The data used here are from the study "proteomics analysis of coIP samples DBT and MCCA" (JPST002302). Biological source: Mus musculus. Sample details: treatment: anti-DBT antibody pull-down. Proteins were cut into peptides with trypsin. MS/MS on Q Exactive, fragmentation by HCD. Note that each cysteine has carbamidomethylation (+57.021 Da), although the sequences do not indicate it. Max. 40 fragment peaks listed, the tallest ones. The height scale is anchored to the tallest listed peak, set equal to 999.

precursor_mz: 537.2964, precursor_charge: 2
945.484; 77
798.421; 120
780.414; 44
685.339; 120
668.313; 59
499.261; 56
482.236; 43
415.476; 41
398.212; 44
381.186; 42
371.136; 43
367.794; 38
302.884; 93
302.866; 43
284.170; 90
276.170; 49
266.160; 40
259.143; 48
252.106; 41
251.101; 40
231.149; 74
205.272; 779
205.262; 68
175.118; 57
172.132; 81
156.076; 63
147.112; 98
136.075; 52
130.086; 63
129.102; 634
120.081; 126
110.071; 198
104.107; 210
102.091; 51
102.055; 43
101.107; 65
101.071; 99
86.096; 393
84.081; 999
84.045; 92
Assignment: KFIWTNHK (confidence 0.99)
Mods: none
Molecular formula: C52H76N14O11
Explained intensity: 63%
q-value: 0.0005
Source protein: NADH dehydrogenase [ubiquinone] 1 alpha subcomplex subunit 12 (Ndufa12, Q7TMF3)
Protein positions: 107-114
Taxon: Mus musculus
Neutral mass: 1072.578 Da
Identified fragments:
imm K-NH3	84.081
imm L/I	86.096
a1	101.107
imm H	110.071
imm F	120.081
y1-H2O	129.102
y1-NH3	130.086
y1	147.112
b2-NH3	259.143
y2-H2O	266.160
b2	276.170
y2	284.170
y3-NH3	381.186
y3	398.212
y4-NH3	482.236
y4	499.261
y5-NH3	668.313
y5	685.339
y6-H2O	780.414
y6	798.421
y7	945.484